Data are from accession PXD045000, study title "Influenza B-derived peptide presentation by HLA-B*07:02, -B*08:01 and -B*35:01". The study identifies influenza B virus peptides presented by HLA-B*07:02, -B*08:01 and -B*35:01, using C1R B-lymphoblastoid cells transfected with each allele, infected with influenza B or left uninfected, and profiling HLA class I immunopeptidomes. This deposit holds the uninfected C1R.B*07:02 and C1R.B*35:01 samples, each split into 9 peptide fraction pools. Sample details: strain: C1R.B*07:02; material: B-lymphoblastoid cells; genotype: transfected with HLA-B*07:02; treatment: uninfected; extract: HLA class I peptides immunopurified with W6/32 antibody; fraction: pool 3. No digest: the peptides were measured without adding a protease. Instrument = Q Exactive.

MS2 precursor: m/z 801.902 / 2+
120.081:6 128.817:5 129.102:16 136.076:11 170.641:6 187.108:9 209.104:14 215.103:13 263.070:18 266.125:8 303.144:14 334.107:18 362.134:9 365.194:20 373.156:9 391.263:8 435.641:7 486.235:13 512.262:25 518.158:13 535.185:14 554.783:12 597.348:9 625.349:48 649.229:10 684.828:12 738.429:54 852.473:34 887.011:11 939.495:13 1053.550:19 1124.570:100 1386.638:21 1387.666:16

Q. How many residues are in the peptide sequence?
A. Its length is 15 residues.

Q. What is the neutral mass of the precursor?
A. By the relation M = (m/z − 1.00728) × 2, M is 1601.789 Da.

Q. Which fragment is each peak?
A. immonium F 120.08; int. DV-28 187.11; b2 209.10; int. DV 215.10; int. M(ox)D 263.07; b3 266.13; int. AM(ox)D 334.11; b4 365.19; b5 512.26; a6 597.35; b6 625.35; b13-18^2 684.83; b7 738.43; b8 852.47; b9 939.50; b10 1053.55; b13 1386.64

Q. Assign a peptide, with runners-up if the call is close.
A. AHGVFLLNSNAM(ox)DVV - 99%

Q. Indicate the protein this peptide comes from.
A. Lysosomal alpha-glucosidase (GAA, P10253), residues 307 to 321.

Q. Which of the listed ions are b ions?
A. b2, b3, b4, b5, b6, b7, b8, b9, b10 and b13.